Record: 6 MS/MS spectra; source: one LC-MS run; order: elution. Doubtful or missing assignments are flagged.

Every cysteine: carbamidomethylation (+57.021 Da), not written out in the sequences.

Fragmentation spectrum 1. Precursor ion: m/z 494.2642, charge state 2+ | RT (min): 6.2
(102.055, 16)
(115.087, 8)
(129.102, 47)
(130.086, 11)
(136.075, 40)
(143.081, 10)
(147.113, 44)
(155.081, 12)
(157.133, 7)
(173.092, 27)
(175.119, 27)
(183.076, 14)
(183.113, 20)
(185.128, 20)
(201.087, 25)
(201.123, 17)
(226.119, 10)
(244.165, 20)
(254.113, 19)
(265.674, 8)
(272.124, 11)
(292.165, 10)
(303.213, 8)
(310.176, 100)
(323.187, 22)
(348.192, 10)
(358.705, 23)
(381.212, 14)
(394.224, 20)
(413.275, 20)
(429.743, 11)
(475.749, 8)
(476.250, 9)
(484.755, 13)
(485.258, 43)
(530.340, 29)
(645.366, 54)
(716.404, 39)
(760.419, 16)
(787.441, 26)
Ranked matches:
1. EAAANVVTGR [80%]
Labelled peaks: 102.055 a(1), 115.087 internal-AA-CO, 143.081 internal-AA, 173.092 a(2), 175.119 y(1), 183.076 b(2)-H2O, 183.113 internal-VT-H2O, 201.087 b(2), 201.123 internal-VT, 254.113 b(3)-H2O, 272.124 b(3), 323.187 y(6) 2+, 358.705 y(7) 2+, 394.224 y(8) 2+, 429.743 y(9) 2+, 485.258 prec-H2O 2+, 645.366 y(6), 716.404 y(7), 787.441 y(8)

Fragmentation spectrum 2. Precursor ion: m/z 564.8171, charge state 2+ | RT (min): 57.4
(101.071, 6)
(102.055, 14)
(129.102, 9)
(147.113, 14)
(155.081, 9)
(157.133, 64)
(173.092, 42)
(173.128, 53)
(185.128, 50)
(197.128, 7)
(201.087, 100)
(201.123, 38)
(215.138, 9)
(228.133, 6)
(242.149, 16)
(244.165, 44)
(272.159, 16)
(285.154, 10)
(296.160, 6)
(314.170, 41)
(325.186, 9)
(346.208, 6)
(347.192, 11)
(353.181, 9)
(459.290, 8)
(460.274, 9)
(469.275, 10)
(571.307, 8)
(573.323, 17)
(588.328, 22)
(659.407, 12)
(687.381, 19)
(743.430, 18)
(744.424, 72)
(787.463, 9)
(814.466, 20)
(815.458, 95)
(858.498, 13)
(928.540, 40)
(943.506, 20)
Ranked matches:
1. AEIAGVQLAEK [95%]
Molecular formula: C49H85N13O17; Matched intensity: 65%; Order not fixed by the main ion series: A1-E2, G5-V6, A9-E10
Labelled peaks: 101.071 imm. Q, 102.055 imm. E, 129.102 y(1)-H2O, 147.113 y(1), 157.133 internal-IA-CO, 173.092 a(2), 185.128 internal-IA, 201.087 b(2), 228.133 internal-VQ, 242.149 internal-QL, 285.154 internal-GVQ, 296.160 b(3)-H2O, 314.170 b(3), 347.192 y(3), 460.274 y(4), 571.307 y(5)-NH3, 588.328 y(5), 744.424 y(7), 815.458 y(8), 928.540 y(9)
Likely co-fragmented peptide: SLAAQTVLGAAK [z=2] - 201.123 b(2), 272.159 b(3), 346.208 y(4), 459.290 y(5), 659.407 y(7), 787.463 y(8), 858.498 y(9)

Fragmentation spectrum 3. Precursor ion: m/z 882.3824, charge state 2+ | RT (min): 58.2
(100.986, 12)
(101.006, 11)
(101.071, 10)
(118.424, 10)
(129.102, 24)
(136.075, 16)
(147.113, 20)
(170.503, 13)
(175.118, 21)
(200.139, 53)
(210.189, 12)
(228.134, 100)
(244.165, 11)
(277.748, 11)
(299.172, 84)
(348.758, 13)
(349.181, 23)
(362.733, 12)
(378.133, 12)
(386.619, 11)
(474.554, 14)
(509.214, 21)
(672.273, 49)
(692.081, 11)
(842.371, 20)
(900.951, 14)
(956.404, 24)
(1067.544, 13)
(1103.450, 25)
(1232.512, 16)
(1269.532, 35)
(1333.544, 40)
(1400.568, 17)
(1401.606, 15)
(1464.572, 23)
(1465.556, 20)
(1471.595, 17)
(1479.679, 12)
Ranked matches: no confident match

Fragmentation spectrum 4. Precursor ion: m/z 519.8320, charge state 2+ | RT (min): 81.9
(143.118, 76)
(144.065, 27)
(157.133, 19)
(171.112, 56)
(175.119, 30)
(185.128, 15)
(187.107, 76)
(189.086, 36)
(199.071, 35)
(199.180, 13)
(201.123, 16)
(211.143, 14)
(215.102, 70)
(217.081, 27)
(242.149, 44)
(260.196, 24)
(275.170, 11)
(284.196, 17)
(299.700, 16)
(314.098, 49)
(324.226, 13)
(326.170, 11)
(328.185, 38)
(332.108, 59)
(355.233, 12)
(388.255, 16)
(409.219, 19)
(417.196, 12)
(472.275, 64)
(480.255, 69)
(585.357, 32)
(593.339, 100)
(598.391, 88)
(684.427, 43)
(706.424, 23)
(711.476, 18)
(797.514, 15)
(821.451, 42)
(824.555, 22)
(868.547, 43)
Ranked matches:
1. DVLIPIIQK [80%]
Labelled peaks: 187.107 a(2), 215.102 b(2), 275.170 y(2), 299.700 y(5) 2+, 324.226 internal-LIP, 328.185 b(3), 355.233 internal-IIQ, 388.255 y(3), 598.391 y(5), 711.476 y(6), 824.555 y(7)

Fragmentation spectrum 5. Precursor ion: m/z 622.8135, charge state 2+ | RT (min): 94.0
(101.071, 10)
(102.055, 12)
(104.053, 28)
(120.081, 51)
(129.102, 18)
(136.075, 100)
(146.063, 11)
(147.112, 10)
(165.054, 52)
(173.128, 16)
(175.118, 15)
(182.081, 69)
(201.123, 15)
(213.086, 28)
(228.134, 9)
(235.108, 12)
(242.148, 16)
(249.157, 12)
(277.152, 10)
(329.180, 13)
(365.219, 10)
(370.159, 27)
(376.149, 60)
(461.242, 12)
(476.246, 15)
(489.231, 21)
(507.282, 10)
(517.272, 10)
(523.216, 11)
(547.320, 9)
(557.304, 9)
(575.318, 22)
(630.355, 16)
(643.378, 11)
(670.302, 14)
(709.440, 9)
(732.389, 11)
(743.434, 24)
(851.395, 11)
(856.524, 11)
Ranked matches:
1. FSLQVPDYIY [75%]
Labelled peaks: 101.071 imm. Q, 120.081 imm. F, 136.075 imm. Y, 182.081 y(1), 235.108 b(2), 277.152 y(2)-H2O, 329.180 internal-SLQ, 376.149 internal-PDY, 476.246 b(4), 489.231 internal-PDYI, 547.320 a(5), 557.304 b(5)-H2O, 575.318 b(5), 670.302 y(5)

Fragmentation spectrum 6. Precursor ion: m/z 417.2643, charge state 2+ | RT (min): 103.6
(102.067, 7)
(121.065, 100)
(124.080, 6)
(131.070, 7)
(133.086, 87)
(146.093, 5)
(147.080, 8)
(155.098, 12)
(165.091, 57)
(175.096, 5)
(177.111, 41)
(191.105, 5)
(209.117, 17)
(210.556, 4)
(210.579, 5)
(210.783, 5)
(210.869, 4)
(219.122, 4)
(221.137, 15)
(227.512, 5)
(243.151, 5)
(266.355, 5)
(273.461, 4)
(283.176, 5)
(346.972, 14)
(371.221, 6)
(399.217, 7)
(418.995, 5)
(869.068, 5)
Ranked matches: unassigned

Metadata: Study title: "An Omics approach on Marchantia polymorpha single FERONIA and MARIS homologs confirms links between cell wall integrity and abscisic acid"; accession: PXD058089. Biological source: Marchantia polymorpha. Sample details: run type: fraction series; material: thallus with rhizoids; pooled conditions: Tak-1, Tak-2, Mpfer-1, Mpmri-1; extract: strong cation exchange fractionation; fraction: SCX fraction 5. Protease for the digest: trypsin. Instrument: Q Exactive Plus, HCD.